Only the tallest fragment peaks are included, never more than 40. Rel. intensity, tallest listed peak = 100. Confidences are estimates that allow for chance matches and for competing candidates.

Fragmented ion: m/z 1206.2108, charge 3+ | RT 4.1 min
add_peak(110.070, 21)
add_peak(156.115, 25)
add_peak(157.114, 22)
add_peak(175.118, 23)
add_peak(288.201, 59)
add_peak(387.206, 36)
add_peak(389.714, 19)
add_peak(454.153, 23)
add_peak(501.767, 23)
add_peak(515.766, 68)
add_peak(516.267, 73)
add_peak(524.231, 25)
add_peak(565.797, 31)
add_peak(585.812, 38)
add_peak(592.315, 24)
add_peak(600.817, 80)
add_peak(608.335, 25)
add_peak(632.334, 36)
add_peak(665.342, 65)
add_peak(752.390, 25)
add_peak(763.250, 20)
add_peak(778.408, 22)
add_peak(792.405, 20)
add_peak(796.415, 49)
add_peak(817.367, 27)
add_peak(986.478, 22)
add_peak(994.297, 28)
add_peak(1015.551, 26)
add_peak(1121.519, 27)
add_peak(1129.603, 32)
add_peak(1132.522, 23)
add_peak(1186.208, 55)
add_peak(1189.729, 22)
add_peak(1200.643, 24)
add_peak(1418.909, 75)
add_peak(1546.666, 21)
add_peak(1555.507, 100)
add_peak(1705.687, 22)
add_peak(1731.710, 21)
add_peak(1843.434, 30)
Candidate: (+304.21)-TAMSTPHVAEPAENEQDEQDENGAEASADLR
Match confidence: 90%
Alternative assignments: none
Chemical formula: C140[13C]7H231N41[15N]2O61S | Calculated mass: 3615.6192 Da | Explained intensity: 45% | Cleavages seen: 11 of 30 | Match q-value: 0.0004 | Source protein: Moesin (MSN, P26038) | Protein's organism: Homo sapiens | Precursor neutral mass: 3615.611 Da
Identified fragments: {"Imm-H": 110.070, "y1": 175.118, "y2": 288.201, "b7++": 515.766, "b7++ 13C": 516.267, "b9++": 600.817, "b3": 608.335, "y6": 632.334, "b10++": 665.342, "b5-H2O": 778.408, "b5": 796.415, "b18++": 1121.519, "b8": 1129.603, "y11": 1132.522, "b9": 1200.643}

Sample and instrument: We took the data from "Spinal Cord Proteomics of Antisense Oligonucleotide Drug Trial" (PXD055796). Source species: Homo sapiens. The sample: run type: fraction series; material: spinal cord tissue; extract: high-pH reversed-phase peptide fraction; fraction: 23. Digestion enzyme: trypsin. Spectra were recorded on Orbitrap Astral using HCD fragmentation.